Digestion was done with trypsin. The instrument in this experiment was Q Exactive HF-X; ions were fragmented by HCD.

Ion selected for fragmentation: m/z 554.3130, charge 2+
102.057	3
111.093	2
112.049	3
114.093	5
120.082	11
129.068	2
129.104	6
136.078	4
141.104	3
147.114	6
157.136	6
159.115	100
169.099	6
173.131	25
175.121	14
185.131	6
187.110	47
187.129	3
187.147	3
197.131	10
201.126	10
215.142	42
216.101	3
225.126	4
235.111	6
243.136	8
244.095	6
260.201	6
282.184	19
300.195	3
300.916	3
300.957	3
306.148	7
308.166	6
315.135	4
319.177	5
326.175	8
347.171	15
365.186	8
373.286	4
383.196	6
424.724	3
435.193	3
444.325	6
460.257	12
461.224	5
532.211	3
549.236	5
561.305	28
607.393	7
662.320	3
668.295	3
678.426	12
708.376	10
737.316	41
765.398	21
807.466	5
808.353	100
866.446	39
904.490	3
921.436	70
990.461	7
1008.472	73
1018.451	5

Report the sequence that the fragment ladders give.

The precursor m/z of 554.3130 at charge 2+ translates to a neutral mass of 1106.611 Da.

y series, reading in from the C-terminus, initial value water plus a proton (19.018):
y1 147.114: +128.096 = K
y2 260.201: +113.087 = L/I
y3 373.286: +113.085 = L/I
y4 444.325: +71.039 = A
y5 607.393: +163.068 = Y
y6 678.426: +71.033 = A
y7 807.466: +129.040 = E
MH+ minus the last y ion: 300.15 = a gap, left open

Combined: <300.15>EAYALLK. These steps give only the mass of each gap. Any L could be I.

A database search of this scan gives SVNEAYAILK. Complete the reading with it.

300.15 Da is SVN, whose residues add up to 300.143.
The peptide's calculated mass is 1106.597 Da.

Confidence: 99%
Identified fragments: {"159.115": "a2", "187.110": "b2", "678.426": "y6", "306.148": "internal-AYA", "607.393": "y5", "444.325": "y4", "147.114": "y1", "169.099": "b2-H2O", "260.201": "y2", "129.104": "y1-H2O", "807.466": "y7", "136.078": "imm(Y)", "373.286": "y3", "315.135": "internal-NEA", "102.057": "imm(E)", "904.490": "y8-NH3", "435.193": "internal-EAYA"}